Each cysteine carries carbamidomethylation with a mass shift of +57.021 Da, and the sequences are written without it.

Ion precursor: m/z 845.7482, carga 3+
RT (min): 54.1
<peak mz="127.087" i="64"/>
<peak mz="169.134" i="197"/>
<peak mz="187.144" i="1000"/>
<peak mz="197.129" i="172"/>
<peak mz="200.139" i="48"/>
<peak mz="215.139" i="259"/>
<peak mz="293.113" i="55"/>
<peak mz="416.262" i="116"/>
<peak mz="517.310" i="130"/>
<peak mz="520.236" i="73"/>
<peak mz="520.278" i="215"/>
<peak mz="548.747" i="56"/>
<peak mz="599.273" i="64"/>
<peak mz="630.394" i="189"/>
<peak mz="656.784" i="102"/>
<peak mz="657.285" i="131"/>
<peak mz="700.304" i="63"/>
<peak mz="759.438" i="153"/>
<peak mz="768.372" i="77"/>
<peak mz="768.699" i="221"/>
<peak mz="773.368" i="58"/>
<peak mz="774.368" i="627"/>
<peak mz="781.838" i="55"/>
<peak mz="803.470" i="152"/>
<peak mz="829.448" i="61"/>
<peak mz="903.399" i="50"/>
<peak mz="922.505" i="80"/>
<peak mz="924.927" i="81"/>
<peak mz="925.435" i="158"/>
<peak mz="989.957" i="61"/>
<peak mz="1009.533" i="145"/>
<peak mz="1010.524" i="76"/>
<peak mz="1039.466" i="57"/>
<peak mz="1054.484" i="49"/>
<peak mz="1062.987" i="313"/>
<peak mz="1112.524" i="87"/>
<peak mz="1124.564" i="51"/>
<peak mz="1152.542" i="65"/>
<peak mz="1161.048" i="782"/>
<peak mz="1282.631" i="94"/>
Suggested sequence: TLPVFEHYHEGTDSYELTGLAR 99%
Cleavages seen: 12 of 21
Protein: V-type proton ATPase subunit D (ATP6V1D, Q9Y5K8)
Protein positions: 105-126
Organism: Homo sapiens
Measured neutral mass: 2534.223 Da
Fragment annotation:
<peak mz="127.087" i="64"/> n/a
<peak mz="169.134" i="197"/> n/a
<peak mz="187.144" i="1000"/> a2+
<peak mz="197.129" i="172"/> b2-H2O+
<peak mz="200.139" i="48"/> n/a
<peak mz="215.139" i="259"/> b2+
<peak mz="293.113" i="55"/> internal YE
<peak mz="416.262" i="116"/> y4+
<peak mz="517.310" i="130"/> y5+
<peak mz="520.236" i="73"/> n/a
<peak mz="520.278" i="215"/> n/a
<peak mz="548.747" i="56"/> n/a
<peak mz="599.273" i="64"/> n/a
<peak mz="630.394" i="189"/> y6+
<peak mz="656.784" i="102"/> n/a
<peak mz="657.285" i="131"/> n/a
<peak mz="700.304" i="63"/> n/a
<peak mz="759.438" i="153"/> y7+
<peak mz="768.372" i="77"/> n/a
<peak mz="768.699" i="221"/> n/a
<peak mz="773.368" i="58"/> internal PVFEHY
<peak mz="774.368" i="627"/> y20+++
<peak mz="781.838" i="55"/> n/a
<peak mz="803.470" i="152"/> n/a
<peak mz="829.448" i="61"/> n/a
<peak mz="903.399" i="50"/> n/a
<peak mz="922.505" i="80"/> y8+
<peak mz="924.927" i="81"/> y16++
<peak mz="925.435" i="158"/> y16++ M+1
<peak mz="989.957" i="61"/> n/a
<peak mz="1009.533" i="145"/> y9+
<peak mz="1010.524" i="76"/> n/a
<peak mz="1039.466" i="57"/> n/a
<peak mz="1054.484" i="49"/> n/a
<peak mz="1062.987" i="313"/> y18++
<peak mz="1112.524" i="87"/> y19++
<peak mz="1124.564" i="51"/> b9+
<peak mz="1152.542" i="65"/> y20-NH3++
<peak mz="1161.048" i="782"/> y20++
<peak mz="1282.631" i="94"/> y12+

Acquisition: The sample is from Homo sapiens. Sample conditions: clinical group: histologically normal; time: adult; material: kidney; extract: basic reversed-phase peptide fractionation; method: basic reversed-phase fractionation, LTQ Orbitrap Velos; fraction: 19. Fragmentation = HCD.